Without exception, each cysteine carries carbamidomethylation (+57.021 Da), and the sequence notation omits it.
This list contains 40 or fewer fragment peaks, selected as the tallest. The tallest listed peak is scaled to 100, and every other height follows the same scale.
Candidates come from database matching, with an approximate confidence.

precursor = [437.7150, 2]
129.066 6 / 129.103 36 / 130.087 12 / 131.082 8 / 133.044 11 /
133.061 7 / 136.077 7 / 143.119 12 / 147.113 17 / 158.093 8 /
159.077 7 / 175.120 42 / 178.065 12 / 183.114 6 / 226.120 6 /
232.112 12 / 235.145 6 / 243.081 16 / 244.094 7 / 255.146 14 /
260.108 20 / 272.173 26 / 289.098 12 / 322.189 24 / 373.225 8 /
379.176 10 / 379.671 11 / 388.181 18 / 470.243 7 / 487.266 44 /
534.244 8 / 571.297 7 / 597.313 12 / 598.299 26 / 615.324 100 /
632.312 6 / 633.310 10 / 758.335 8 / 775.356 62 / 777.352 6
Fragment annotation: 615.324 [y5]; 775.356 [y6]; 487.266 [y4]; 175.120 [y1]; 598.299 [y5-NH3]; 272.173 [y2]; 260.108 [b2]; 388.181 [y6^2]; 255.146 [y2-NH3]; 597.313 [y5-H2O]; 289.098 [internal CQ]; 232.112 [a2]; 379.671 [y6-NH3^2]; 133.044 [immonium C(cam)]; 379.176 [y6-H2O^2]; 373.225 [y3]; 158.093 [y1-NH3]; 758.335 [y6-NH3]; 470.243 [y4-NH3]
Sequences that fit:
- VCQNTPR (99%)
Elemental formula: C34H59N13O12S
Mass error: +3.2 ppm
Measured neutral mass: 873.415 Da

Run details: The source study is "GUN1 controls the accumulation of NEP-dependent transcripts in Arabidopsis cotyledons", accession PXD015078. The material is from Arabidopsis thaliana. The sample: strain: Col-0; genotype: wild type; material: seedlings (cotyledons); treatment: lincomycin; time: 6 days after sowing; extract: soluble protein fraction. Proteolytic enzyme: trypsin. Spectra from Q Exactive.